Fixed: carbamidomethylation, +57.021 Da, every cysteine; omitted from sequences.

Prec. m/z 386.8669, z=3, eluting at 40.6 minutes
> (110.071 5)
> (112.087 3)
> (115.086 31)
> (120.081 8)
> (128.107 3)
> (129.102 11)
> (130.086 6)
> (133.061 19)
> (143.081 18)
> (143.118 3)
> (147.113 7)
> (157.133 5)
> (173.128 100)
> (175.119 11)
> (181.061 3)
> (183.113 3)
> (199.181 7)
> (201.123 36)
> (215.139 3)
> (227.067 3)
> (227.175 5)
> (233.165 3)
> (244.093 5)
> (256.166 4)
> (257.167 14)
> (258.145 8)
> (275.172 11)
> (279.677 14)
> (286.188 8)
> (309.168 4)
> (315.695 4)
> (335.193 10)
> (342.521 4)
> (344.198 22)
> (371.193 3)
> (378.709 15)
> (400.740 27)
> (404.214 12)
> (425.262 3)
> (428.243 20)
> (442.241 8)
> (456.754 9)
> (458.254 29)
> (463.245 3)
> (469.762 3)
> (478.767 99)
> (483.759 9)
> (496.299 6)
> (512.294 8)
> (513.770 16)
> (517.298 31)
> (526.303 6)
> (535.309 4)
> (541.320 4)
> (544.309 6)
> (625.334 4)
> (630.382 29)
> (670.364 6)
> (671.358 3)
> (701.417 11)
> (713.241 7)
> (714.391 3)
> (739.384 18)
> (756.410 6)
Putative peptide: DQDIENLRR
Assignment confidence: 0.99
Mods: none | Calculated mass: 1157.5789 Da | Share of listed intensity explained: 19% | Bond coverage: 5 of 8 | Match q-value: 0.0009 | Taxon: Dehalobacter restrictus | Neutral mass: 1157.579 Da
Explained peaks:
175.119  y1
279.677  y4²⁺
344.198  y5²⁺
400.740  y6²⁺
458.254  y7²⁺
244.093  b2
541.320  y4-NH3
670.364  y5-NH3
335.193  y5-H2O²⁺
513.770  y8-NH3²⁺
227.067  b2-NH3
112.087  Imm-R-NH3
Likely interfering peptide: AALLEQK/2 at m/z 386.73, with b2 143.081, y1 147.113, b3 256.166, y2 275.172, y3 404.214, y4 517.298, y5 630.382, y6 701.417

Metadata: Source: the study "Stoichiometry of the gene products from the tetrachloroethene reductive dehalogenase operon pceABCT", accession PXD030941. Material from Dehalobacter restrictus was analysed. The proteins were cleaved with trypsin. The mass spectrometer used was Orbitrap Exploris 480, with HCD as the fragmentation method.